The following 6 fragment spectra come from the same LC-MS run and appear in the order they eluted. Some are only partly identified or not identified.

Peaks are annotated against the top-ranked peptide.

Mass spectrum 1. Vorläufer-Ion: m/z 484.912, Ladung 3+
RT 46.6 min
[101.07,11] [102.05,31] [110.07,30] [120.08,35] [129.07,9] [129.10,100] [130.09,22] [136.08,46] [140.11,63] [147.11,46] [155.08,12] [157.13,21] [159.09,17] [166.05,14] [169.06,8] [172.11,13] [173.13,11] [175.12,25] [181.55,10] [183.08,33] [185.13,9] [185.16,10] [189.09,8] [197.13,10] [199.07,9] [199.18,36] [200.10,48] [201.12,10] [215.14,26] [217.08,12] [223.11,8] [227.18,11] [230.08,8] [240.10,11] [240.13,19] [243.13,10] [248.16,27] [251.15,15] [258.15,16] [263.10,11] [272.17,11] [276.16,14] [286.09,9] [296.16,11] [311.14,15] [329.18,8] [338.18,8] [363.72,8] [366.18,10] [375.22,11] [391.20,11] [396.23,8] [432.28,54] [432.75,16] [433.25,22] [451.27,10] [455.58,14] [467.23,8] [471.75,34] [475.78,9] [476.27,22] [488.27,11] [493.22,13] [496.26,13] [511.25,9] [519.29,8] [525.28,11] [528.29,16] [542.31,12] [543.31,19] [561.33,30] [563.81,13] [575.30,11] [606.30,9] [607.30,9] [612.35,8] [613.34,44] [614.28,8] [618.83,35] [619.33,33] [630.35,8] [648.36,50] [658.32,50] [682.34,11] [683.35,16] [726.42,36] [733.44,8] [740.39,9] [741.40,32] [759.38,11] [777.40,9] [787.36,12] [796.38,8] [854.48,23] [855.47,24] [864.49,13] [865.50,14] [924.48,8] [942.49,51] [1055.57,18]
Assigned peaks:
mz,ion
102.05,a1+
120.08,imm F
129.10,y1-H2O+
130.09,y1-NH3+
147.11,y1+
169.06,b2-H2O+
248.16,y2+
258.15,a3+
391.20,int KFD
396.23,b4-H2O+
432.28,y3+
543.31,y4-H2O+
561.33,y4+
575.30,y9-H2O++
630.35,y5-H2O+
648.36,y5+
658.32,b6-H2O+
759.38,y6-H2O+
777.40,y6+
787.36,b7-H2O+
Sequence: EGVKFDESEK[+56.0262]TK
Est. probability: 90%
From protein: Endoplasmin (HSP90B1, P14625)

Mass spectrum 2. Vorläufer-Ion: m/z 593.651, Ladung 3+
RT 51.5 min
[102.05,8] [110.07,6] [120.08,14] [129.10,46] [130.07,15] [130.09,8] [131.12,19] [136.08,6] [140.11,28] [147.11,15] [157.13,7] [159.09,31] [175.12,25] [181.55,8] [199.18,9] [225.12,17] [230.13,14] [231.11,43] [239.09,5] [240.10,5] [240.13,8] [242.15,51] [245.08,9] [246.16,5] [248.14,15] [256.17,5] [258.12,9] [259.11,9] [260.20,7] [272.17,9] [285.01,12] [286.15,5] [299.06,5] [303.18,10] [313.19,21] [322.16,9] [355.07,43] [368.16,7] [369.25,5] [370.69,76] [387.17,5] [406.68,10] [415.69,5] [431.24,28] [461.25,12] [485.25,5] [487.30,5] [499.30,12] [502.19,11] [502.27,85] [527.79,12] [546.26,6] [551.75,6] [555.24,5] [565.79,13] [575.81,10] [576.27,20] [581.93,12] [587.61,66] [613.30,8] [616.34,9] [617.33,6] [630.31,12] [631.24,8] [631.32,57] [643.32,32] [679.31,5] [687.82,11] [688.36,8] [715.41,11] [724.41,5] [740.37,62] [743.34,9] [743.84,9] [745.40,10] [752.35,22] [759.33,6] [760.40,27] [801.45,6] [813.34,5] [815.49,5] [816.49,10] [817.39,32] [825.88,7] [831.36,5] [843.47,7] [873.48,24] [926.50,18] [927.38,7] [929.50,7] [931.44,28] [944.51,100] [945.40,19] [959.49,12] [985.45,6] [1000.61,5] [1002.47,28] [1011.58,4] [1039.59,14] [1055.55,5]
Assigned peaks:
mz,ion
102.05,imm E
175.12,y1+
256.17,b2+
286.15,y2-NH3+
303.18,y2+
322.16,y5++
369.25,b3+
370.69,y6++
431.24,y3+
546.26,y4+
643.32,y5+
740.37,y6+
926.50,b8+
Sequence: AK[+56.0262]IQDKEGIPPDQQR
Est. probability: 85%

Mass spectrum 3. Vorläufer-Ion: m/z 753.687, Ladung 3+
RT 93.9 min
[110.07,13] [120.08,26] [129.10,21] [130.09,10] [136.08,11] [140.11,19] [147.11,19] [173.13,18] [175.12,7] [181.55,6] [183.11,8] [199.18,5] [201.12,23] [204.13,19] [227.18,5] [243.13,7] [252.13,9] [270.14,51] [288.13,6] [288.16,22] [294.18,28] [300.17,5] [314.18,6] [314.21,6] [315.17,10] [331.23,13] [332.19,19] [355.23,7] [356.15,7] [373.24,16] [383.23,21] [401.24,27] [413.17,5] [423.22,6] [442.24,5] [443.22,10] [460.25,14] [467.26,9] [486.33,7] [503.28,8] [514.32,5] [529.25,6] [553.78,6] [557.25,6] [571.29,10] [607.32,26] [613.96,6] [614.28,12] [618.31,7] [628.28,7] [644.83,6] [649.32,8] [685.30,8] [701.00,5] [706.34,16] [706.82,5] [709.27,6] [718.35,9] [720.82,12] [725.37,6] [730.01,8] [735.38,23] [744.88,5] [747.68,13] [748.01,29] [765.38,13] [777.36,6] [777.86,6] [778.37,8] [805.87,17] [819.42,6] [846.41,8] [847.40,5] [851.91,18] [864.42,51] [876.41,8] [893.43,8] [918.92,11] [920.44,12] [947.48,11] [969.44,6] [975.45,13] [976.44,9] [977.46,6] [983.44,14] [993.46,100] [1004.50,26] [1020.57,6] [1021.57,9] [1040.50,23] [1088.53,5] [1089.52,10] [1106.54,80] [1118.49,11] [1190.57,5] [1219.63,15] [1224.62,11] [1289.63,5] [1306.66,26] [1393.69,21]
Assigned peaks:
mz,ion
110.07,imm H
120.08,imm F
129.10,y1-H2O+
130.09,y1-NH3+
147.11,y1+
288.13,b3-H2O+
294.18,y2+
356.15,int PEE
413.17,int GPEE
423.22,y3+
529.25,a5+
557.25,b5+
571.29,y11++
628.28,b10++
649.32,y5+
685.30,b12++
701.00,y18+++
706.34,y6+
720.82,b13++
730.01,y19+++
747.68,precursor-H2O+++
748.01,precursor-NH3+++
777.36,b14++
777.86,b14++ 13C
778.37,y14++
805.87,b15++
819.42,y7+
851.91,y15++
918.92,b17++
920.44,y16++
947.48,y9+
977.46,y17++
983.44,b18++
1004.50,y10+
1118.49,b9+
Sequence: ASFNHFDK[+56.0262]DHGGALGPEEFK
Est. probability: 85%
From protein: Alpha-actinin-4 (ACTN4, O43707)

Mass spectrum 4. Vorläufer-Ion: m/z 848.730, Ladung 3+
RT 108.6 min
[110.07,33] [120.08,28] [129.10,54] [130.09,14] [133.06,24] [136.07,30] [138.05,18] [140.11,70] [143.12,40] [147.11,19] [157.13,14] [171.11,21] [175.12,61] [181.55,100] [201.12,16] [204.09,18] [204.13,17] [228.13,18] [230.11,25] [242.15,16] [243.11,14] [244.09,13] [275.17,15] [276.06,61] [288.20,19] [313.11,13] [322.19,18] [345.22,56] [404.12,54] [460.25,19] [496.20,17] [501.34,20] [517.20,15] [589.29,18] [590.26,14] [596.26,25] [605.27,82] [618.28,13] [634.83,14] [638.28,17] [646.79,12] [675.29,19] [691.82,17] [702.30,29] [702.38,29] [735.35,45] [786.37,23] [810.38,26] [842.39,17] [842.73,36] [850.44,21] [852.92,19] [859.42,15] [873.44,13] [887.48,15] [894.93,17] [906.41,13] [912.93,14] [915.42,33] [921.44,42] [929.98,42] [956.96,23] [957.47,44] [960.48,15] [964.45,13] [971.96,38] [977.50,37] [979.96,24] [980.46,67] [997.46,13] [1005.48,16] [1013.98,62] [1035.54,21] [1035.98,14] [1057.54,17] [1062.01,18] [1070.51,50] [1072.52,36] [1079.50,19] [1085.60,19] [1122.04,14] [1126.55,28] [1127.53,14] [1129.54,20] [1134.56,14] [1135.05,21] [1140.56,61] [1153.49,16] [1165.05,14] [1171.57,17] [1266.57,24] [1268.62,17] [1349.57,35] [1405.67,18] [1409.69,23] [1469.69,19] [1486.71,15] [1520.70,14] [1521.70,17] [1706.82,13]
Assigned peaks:
mz,ion
110.07,imm H
120.08,imm F
136.07,imm Y
175.12,y1+
276.06,b2+
345.22,y3+
404.12,b3+
460.25,y4+
517.20,b4+
589.29,y5+
638.28,b10++
702.30,b11++
702.38,y6+
842.39,precursor-H2O+++
842.73,precursor-H2O+++ 13C
852.92,y13++
912.93,y14-NH3++
921.44,y14++
956.96,y15++
957.47,y15++ 13C
960.48,y8-NH3+
977.50,y8+
1005.48,y16-NH3++
1013.98,y16++
1062.01,y17-NH3++
1070.51,y17++
1134.56,y18++
1135.05,y18++ 13C
1140.56,y9+
1268.62,y10+
1405.67,y11+
1520.70,y12+
1521.70,y12+ 13C
Sequence: DC[+57.0215]QLNAHK[+56.0262]DHQYQFLEDAVR selected as M+1
Est. probability: 90%
From protein: Transcription intermediary factor 1-beta (TRIM28, Q13263)

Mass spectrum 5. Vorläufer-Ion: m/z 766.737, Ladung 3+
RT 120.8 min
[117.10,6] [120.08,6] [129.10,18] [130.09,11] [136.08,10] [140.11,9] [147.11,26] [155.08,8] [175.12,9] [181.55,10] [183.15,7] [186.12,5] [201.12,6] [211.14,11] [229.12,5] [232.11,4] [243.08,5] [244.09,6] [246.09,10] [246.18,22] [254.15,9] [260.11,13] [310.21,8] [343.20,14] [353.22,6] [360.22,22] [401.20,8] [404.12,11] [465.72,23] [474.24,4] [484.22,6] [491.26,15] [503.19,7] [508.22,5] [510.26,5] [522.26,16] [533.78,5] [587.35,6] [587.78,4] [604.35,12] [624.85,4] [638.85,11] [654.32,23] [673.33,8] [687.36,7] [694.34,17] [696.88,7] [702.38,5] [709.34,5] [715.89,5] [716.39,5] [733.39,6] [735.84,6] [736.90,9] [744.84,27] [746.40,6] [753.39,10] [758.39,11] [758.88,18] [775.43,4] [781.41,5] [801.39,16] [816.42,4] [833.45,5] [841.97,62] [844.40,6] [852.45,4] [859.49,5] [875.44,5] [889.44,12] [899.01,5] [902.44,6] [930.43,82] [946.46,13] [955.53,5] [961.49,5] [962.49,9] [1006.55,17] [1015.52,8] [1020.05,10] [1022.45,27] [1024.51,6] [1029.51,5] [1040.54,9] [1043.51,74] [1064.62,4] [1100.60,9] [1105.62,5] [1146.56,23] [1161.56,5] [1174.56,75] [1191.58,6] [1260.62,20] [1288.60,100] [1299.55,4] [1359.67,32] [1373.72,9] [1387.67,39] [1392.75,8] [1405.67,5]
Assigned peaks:
mz,ion
175.12,y1+
232.11,a2+
260.11,b2+
503.19,b4+
587.35,y4+
687.36,y11++
702.38,y5+
736.90,y12++
833.45,y14-NH3++
841.97,y14++
955.53,y16++
1020.05,y17++
1100.60,y9+
1373.72,y11+
Sequence: VC[+57.0215]ENIPIVLC[+57.0215]GNKVDIK[+56.0262]DR
Est. probability: 35%

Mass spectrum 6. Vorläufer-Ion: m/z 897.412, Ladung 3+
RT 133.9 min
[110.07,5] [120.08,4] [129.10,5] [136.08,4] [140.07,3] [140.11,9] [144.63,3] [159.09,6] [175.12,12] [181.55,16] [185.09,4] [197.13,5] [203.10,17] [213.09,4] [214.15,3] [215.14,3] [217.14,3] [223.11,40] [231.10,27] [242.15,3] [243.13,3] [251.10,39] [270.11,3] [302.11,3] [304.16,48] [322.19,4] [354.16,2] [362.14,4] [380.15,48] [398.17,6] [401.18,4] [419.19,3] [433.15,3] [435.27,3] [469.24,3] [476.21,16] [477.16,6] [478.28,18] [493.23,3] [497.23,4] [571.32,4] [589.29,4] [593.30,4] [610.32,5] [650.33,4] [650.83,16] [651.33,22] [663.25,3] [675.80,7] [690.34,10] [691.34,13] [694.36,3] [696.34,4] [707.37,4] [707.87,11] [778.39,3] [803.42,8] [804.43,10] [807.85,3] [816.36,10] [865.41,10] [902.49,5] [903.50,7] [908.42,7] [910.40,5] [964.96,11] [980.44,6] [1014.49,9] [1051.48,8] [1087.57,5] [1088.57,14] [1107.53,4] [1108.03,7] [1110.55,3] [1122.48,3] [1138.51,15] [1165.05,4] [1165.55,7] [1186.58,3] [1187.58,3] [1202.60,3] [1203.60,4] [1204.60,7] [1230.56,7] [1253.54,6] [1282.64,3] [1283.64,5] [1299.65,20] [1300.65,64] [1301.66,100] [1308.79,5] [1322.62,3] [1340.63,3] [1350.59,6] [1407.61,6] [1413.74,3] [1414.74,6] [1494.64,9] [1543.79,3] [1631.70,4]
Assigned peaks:
mz,ion
110.07,imm H
120.08,imm F
159.09,imm W
175.12,y1+
203.10,a2+
213.09,b2-H2O+
231.10,b2+
362.14,b3+
401.18,int DWV
419.19,int DGFV
433.15,int MDW
477.16,b4+
478.28,y4+
593.30,y5+
663.25,b5+
778.39,y7+
865.41,y8+
908.42,y17++
964.96,y18++
980.44,y9+
1014.49,y19++
1051.48,y10+
1107.53,y20++
1108.03,y20++ 13C
1138.51,y11+
1165.05,y21++
1165.55,y21++ 13C
1230.56,y22++
Sequence: TEMDWVLK[+57.0215]HSGPNSADSANDGFVR
Est. probability: 50%
Other candidates: TEMDWVLKH[+57.0215]SGPNSADSANDGFVR, 15%

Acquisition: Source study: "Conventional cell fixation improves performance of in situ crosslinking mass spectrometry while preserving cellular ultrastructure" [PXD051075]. Species in the dataset: Escherichia coli and Homo sapiens. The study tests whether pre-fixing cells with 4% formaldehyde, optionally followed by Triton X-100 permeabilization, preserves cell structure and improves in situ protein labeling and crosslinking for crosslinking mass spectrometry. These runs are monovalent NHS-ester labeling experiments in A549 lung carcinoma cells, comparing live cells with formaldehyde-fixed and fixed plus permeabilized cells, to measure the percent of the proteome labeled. Live, formaldehyde-fixed or fixed+permeabilized A549 cells labeled with 1 mM NHS ester for 30 min, Tris-quenched, formaldehyde reversed by boiling, SP3 cleanup, trypsin digest, C18 ZipTip; nanoLC C18 50 cm, Orbitrap Eclipse DDA stepped HCD. Protein digestion was performed with trypsin. Data were collected with HCD fragmentation on Orbitrap Eclipse.